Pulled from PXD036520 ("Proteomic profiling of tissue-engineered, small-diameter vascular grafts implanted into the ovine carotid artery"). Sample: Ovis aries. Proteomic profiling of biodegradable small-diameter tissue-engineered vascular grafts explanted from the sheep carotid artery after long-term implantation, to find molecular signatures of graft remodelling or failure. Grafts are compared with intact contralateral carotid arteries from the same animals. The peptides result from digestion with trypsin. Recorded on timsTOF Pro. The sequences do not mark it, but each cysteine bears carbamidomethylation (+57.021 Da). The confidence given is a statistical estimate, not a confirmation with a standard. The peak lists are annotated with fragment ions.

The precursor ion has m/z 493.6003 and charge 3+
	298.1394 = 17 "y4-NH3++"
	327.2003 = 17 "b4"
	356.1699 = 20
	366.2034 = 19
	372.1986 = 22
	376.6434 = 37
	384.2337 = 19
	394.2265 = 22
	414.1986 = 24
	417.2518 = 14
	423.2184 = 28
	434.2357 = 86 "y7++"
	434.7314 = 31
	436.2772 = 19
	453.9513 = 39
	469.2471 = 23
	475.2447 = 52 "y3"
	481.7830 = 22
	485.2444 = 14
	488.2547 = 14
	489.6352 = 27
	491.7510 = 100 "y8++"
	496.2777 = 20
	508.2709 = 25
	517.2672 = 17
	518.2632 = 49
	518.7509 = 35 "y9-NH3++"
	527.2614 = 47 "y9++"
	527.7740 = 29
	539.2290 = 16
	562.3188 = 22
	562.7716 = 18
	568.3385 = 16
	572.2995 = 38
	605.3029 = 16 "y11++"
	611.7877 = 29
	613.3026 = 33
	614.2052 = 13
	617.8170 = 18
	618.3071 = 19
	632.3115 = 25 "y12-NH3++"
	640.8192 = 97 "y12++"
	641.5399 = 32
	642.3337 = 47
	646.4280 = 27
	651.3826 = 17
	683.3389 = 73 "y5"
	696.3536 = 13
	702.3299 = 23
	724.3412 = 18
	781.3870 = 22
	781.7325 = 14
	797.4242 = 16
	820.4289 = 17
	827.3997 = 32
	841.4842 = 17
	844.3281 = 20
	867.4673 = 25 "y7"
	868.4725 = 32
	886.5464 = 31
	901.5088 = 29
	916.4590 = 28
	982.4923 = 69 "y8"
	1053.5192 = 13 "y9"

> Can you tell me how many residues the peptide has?
Length: 14 residues.

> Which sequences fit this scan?
* VVAGVAN(deam)ALAHRYH - 99%